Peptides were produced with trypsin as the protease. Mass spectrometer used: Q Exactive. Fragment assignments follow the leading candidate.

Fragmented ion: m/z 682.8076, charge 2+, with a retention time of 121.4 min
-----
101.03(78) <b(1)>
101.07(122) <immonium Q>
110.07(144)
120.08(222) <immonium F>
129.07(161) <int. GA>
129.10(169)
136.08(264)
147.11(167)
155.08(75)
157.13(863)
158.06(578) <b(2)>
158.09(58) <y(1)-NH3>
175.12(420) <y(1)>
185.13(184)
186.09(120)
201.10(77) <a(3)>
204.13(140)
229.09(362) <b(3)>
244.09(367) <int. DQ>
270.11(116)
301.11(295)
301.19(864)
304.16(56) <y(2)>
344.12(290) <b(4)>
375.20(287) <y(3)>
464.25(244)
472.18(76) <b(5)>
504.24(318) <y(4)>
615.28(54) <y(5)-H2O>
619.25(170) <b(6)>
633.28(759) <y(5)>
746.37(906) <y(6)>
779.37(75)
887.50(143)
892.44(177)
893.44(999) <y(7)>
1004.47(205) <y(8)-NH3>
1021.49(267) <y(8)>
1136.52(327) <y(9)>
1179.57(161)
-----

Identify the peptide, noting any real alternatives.
(+43.01)-GGADQFIEEAER (prob. 90%)